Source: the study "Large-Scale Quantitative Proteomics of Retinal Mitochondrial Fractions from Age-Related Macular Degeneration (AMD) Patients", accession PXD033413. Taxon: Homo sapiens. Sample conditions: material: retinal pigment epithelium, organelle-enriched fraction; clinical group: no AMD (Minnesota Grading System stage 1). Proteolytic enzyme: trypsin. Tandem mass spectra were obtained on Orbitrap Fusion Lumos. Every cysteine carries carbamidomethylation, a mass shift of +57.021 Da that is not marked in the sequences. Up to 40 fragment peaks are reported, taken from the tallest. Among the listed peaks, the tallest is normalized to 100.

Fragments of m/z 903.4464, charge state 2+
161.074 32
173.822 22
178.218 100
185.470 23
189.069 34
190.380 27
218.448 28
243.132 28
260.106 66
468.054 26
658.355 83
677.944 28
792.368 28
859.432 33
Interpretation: GMAVAQFLESNPWVEK (0.90)
Chemical formula: C82H124N20O24S | From protein: Cystathionine gamma-lyase (CTH, P32929) | Location: 273-288 | Species: Homo sapiens | Order taken from the database: G1-M2, V4-E9, S10-N11, P12-K16
Assigned peaks:
658.355: y5
859.432: y7
189.069: b2
260.106: b3
161.074: a2
243.132: int(LE)